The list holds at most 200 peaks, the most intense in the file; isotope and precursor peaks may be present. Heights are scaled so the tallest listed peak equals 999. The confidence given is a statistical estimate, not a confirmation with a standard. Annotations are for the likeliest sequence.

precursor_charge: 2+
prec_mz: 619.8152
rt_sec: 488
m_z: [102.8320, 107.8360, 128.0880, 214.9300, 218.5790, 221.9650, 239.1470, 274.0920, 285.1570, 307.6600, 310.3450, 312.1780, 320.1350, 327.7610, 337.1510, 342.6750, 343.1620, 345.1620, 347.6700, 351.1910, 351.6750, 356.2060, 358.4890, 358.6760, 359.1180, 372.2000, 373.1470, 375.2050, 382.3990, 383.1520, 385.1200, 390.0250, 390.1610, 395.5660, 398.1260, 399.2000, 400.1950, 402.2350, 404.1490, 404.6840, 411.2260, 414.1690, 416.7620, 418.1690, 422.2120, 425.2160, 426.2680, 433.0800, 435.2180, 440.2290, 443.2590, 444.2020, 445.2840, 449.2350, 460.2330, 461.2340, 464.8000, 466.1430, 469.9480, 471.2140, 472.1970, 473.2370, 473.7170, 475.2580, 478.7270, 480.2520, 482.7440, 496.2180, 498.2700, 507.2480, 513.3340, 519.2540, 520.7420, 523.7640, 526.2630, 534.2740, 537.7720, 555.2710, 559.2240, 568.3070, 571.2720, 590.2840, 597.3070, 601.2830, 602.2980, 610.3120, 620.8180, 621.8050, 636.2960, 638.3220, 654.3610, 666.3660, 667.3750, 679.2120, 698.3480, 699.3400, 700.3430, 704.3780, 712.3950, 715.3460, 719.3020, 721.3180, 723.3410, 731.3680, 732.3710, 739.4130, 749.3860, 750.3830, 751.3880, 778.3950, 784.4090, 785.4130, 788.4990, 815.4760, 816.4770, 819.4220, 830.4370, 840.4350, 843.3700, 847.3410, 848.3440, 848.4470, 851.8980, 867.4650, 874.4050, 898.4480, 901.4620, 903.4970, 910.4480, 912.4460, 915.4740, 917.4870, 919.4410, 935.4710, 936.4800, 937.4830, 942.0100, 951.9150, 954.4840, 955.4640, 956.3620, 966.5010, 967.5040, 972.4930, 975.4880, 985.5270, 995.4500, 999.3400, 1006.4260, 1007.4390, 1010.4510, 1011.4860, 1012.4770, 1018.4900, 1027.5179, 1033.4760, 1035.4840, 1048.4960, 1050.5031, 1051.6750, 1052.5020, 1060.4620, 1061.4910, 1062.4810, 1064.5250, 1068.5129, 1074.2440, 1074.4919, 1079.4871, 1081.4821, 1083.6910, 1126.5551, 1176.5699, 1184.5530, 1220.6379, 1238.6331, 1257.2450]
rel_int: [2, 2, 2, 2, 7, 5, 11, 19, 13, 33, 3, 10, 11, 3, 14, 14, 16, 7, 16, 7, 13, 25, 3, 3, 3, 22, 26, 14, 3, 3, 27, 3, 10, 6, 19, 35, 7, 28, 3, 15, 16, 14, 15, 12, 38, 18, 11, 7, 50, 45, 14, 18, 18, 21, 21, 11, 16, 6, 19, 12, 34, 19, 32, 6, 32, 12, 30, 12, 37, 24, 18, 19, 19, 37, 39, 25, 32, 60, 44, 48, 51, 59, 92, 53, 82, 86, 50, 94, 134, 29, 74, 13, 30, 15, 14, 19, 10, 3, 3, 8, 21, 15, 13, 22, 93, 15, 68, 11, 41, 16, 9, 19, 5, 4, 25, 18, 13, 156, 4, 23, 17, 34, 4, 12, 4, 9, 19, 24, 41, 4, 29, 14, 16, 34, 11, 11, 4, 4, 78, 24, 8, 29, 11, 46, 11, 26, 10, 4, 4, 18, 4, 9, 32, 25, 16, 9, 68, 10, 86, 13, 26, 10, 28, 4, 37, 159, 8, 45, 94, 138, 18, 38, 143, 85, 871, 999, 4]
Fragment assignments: {"312.1780": "y(2)", "440.2290": "y(3)", "654.3610": "y(5)", "840.4350": "y(7)", "954.4840": "y(8)", "1068.5129": "y(9)", "285.1570": "b(2)", "399.2000": "b(3)", "698.3480": "b(6)", "1064.5250": "b(9)", "1050.5031": "y(9)-H2O", "523.7640": "b(9)-H2O++", "1238.6331": "parent"}
Sequence: (+57.02)-LNNGEITQHR
Match confidence: 0.40

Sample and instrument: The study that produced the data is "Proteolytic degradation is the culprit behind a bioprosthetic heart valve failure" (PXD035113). The sample was prepared from Homo sapiens. The protein sample was treated with trypsin for digestion. Run on maXis.